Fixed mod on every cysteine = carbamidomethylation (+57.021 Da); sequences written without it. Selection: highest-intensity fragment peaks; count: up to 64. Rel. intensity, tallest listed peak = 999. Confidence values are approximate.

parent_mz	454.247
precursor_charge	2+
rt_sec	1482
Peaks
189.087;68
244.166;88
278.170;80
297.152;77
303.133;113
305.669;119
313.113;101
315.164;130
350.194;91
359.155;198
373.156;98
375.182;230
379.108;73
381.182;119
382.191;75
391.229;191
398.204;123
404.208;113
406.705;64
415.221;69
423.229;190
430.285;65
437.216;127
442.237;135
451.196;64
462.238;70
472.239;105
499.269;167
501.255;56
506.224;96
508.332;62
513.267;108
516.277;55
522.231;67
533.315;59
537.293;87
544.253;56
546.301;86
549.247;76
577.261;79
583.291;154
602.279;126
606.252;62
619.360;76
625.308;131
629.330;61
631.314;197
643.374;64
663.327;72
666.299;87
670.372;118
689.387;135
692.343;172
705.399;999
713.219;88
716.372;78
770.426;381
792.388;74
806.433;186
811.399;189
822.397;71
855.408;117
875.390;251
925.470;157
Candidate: TTSNLFPK (95%)
Modifications: none; Molecular formula: C41H66N10O13; Bond coverage: 4 of 7; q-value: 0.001; Protein match: Protein-L-isoaspartate O-methyltransferase (pcm, A5FEA5); Organism: Flavobacterium johnsoniae; Stretches of unproven order: S3-L5, P7-K8
Interpreted peaks: 705.399: y6, 391.229: y3, 806.433: y7, 244.166: y2

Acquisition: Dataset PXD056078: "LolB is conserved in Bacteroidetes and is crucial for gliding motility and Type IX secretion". Biological source: Flavobacterium johnsoniae. Cleavage enzyme: trypsin. The experiment used timsTOF Pro as its mass spectrometer.